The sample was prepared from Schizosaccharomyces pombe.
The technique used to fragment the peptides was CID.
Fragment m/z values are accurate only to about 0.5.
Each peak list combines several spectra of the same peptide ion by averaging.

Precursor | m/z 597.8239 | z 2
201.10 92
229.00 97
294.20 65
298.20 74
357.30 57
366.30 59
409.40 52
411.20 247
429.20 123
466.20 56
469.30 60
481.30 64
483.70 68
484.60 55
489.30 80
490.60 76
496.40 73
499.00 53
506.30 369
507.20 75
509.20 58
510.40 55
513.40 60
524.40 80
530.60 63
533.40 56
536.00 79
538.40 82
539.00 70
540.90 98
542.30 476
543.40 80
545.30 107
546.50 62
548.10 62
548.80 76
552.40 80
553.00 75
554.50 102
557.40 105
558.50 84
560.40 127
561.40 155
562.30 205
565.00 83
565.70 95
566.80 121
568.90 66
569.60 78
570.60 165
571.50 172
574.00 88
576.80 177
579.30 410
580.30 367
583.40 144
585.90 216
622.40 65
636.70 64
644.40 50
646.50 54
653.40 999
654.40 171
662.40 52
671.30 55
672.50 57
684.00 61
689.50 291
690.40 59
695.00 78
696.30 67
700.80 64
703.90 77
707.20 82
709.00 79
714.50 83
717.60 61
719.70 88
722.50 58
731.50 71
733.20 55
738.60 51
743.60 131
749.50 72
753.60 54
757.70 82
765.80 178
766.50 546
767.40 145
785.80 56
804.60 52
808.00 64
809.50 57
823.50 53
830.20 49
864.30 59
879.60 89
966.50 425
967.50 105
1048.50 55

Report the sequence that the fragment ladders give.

Taking the precursor at m/z 597.8239 with its charge of 2+, we get a neutral mass of 1193.633 Da.

y ladder, starting at 19.018 for water plus a proton, read from the C-terminus:
y2 294.20: +275.18 = maybe F + K/Q, or K/Q + M(+15.99); order not shown
y3 409.40: +115.20 = D
y4 506.30: +96.90 = P
y5 653.40: +147.10 = F
y6 766.50: +113.10 = L/I
y7 879.60: +113.10 = L/I
y8 966.50: +86.90 = S
Last y ion to MH+: 228.14 = maybe D + L/I, or E + V, or M + P, or N + N; order not shown

Series: b; read from: N-terminus; start: a proton (1.007):
b2 229.00: +227.99 = maybe D + L/I, or E + V, or M + P, or N + N; order not shown
b4 429.20: +200.20 = maybe A + E, or C + P, or L/I + S, or T + V; order not shown
b5 542.30: +113.10 = L/I
b6 689.50: +147.20 = F
b 1048.50: +359.00 = a gap, left open
Final b -> MH+ less water: 128.13 = K/Q

Across the two ladders, b 1048.50 to the complement of y 294.20: 147.05 = F

Putting the steps together: [227.99]SLLFPDF(K/Q). This is not a full sequence. L stands for leucine or isoleucine, which have the same mass.

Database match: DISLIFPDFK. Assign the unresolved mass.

DI accounts for the 227.99 gap (calc. 228.111).
Total: 1193.633 Da calculated, 1193.633 Da from the precursor.

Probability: 0.99
Annotation: 201.10 = a2 | 229.00 = b2 | 294.20 = y2 | 298.20 = b3-H2O | 409.40 = y3 | 411.20 = b4-H2O | 429.20 = b4 | 489.30 = y4-NH3 | 506.30 = y4 | 507.20 = y4 13C | 524.40 = b5-H2O | 542.30 = b5 | 543.40 = b5 13C | 653.40 = y5 | 654.40 = y5 13C | 689.50 = b6 | 690.40 = b6 13C | 749.50 = y6-NH3 | 766.50 = y6 | 767.40 = y6 13C | 879.60 = y7 | 966.50 = y8 | 967.50 = y8 13C | 1048.50 = b9